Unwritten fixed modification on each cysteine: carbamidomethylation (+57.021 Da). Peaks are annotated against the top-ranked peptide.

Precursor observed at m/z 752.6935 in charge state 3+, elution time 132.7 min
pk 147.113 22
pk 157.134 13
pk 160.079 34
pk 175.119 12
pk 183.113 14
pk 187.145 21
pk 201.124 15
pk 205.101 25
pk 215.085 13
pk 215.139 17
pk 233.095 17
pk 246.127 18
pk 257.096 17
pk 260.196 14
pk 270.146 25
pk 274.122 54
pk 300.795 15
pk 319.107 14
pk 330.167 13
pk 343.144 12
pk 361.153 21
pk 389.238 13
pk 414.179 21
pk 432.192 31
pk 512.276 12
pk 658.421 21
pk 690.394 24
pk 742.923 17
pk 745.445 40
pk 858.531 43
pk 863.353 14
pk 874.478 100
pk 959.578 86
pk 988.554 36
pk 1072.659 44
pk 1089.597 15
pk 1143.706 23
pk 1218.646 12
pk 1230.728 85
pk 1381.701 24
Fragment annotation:
  175.119 y1 +R
  690.394 y6
  874.478 y8 +PS
  863.353 b7
Interpretation: FPM[+15.9949]NLEDINEYPSPIGFTR
Confidence: weak, 60%
Other possibilities: something else (weak, 40%)
Precursor neutral mass: 2255.059 Da
Probably co-isolated: LCSALTLSGLVEIK/2 at m/z 752.43, with y1 147.113, y2 260.196, b2 274.122, b3 361.153, y3 389.238, b4 432.192, y7 745.445, y8 858.531, y9 959.578, y10 1072.659, y11 1143.706, y12 1230.728

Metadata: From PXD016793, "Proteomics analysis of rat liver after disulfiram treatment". The sample analysed here came from Rattus norvegicus. Conditions of this sample: strain: Sprague-Dawley; material: liver; treatment: none (standard diet alone); dose: 0 mg/kg body weight; medium: standard diet; time: 12 weeks. Enzymatic digestion was performed using trypsin. MS2 spectra: HCD, acquired on Q Exactive.